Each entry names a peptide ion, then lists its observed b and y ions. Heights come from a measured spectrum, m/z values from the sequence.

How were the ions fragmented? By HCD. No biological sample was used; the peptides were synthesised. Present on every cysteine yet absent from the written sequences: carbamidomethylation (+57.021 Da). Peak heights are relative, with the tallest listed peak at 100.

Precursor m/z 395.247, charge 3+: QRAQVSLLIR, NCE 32
(175.119,41) (y1)
(178.606,1) (b3++)
(201.147,1) (y3++)
(242.635,14) (b4++)
(285.167,6) (b2)
(288.203,32) (y2)
(292.169,2) (b5++)
(335.685,2) (b6++)
(356.204,24) (b3)
(401.287,90) (y3)
(484.263,95) (b4)
(514.371,67) (y4)
(528.338,5) (y9++)
(601.403,100) (y5)
(670.363,14) (b6)
(700.472,12) (y6)
(783.447,5) (b7)

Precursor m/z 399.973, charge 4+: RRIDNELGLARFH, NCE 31
(156.077,79) (y1)
(157.108,5) (b2++)
(265.645,8) (y4++)
(271.164,62) (b4++)
(303.145,7) (y2)
(322.187,11) (y5++)
(328.185,34) (b5++)
(350.698,20) (y6++)
(392.707,100) (b6++)
(407.240,10) (y7++)
(432.249,62) (b11+++)
(449.249,20) (b7++)
(459.246,11) (y3)
(477.759,82) (b8++)
(481.272,10) (b12+++)
(530.283,54) (y4)
(534.301,10) (b9++)
(569.820,5) (b10++)
(643.367,11) (y5)
(700.389,34) (y6)
(813.473,5) (y7)

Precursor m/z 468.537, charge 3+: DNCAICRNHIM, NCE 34
(150.058,96) (y1)
(230.077,40) (b2)
(263.142,33) (y2)
(335.676,8) (y5++)
(390.108,7) (b3)
(400.201,6) (y3)
(415.692,38) (y6++)
(472.234,100) (y7++)
(507.752,39) (y8++)
(514.244,6) (y4)
(587.768,30) (y9++)
(644.789,4) (y10++)
(670.345,7) (y5)
(830.376,25) (y6)
(943.460,12) (y7)

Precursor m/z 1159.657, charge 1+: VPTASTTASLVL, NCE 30
(369.213,39) (b4)
(456.245,52) (b5)
(658.341,55) (b7)
(729.378,100) (b8)
(816.410,95) (b9)
(929.494,82) (b10)
(1028.562,64) (b11)

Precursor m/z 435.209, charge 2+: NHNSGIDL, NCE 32
(132.102,85) (y1)
(227.096,2) (b4++)
(247.129,61) (y2)
(252.109,100) (b2)
(255.606,3) (b5++)
(366.152,21) (b3)
(453.184,13) (b4)
(510.206,82) (b5)
(623.290,28) (b6)
(738.317,18) (b7)

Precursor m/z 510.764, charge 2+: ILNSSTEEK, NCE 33
(147.113,13) (y1)
(227.175,16) (b2)
(276.155,8) (y2)
(341.218,2) (b3)
(405.198,5) (y3)
(506.246,10) (y4)
(593.278,13) (y5)
(680.310,24) (y6)
(794.353,100) (y7)
(907.437,36) (y8)

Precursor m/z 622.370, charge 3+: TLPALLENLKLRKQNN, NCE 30
(133.061,6) (y1)
(215.139,18) (b2)
(507.314,1) (y8++)
(564.336,3) (y9++)
(628.857,7) (y10++)
(659.358,1) (y5)
(685.399,14) (y11++)
(741.941,28) (y12++)
(772.442,3) (y6)
(777.460,18) (y13++)
(825.986,100) (y14++)
(900.537,3) (y7)

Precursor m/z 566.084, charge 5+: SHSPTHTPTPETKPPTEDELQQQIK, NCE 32
(147.113,39) (y1)
(225.098,100) (b2)
(260.197,19) (y2)
(312.130,27) (b3)
(322.690,5) (y5++)
(324.148,16) (b6++)
(374.672,38) (b7++)
(379.232,10) (y6++)
(388.255,16) (y3)
(423.199,4) (b8++)
(425.198,11) (b12+++)
(473.723,44) (b9++)
(516.314,48) (y4)
(522.249,4) (b10++)
(565.788,51) (y9++)
(566.281,97) (b16+++)
(586.770,8) (b11++)
(609.295,15) (b17+++)
(637.294,8) (b12++)
(644.373,81) (y5)
(647.290,10) (b6)
(647.638,19) (b18+++)
(690.652,31) (b19+++)
(701.341,8) (b13++)
(713.365,7) (y12++)
(728.347,9) (b20+++)
(748.337,25) (b7)
(757.457,23) (y6)
(777.412,4) (y13++)
(886.499,4) (y7)
(946.438,8) (b9)
(1001.526,4) (y8)
(1035.474,15) (b19++)

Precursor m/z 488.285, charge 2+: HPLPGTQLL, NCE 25
(132.102,29) (y1)
(235.119,5) (b2)
(245.186,34) (y2)
(302.166,4) (b6++)
(348.203,6) (b3)
(366.195,11) (b7++)
(422.737,12) (b8++)
(603.325,8) (b6)
(628.366,5) (y6)
(731.383,100) (b7)
(844.468,34) (b8)

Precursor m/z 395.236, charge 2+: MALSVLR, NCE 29
(175.119,12) (y1)
(203.085,38) (b2)
(288.203,5) (y2)
(294.197,2) (y5++)
(316.169,4) (b3)
(387.271,11) (y3)
(474.303,65) (y4)
(587.388,100) (y5)
(658.425,77) (y6)

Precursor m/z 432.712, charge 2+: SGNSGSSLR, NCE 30
(145.061,41) (b2)
(175.119,57) (y1)
(259.104,12) (b3)
(288.203,6) (y2)
(346.136,6) (b4)
(375.235,20) (y3)
(462.267,42) (y4)
(519.289,92) (y5)
(606.321,100) (y6)
(720.363,29) (y7)
(777.385,5) (y8)

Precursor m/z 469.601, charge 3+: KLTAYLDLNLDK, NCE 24
(147.113,5) (y1)
(242.186,3) (b2)
(262.140,10) (y2)
(301.679,5) (y5++)
(343.234,4) (b3)
(345.713,2) (b6++)
(359.193,3) (y6++)
(375.224,13) (y3)
(414.271,30) (b4)
(415.735,7) (y7++)
(489.267,40) (y4)
(577.334,99) (b5)
(602.351,36) (y5)
(690.419,12) (b6)
(717.378,100) (y6)
(805.445,31) (b7)
(830.462,19) (y7)
(918.529,3) (b8)
(1032.572,2) (b9)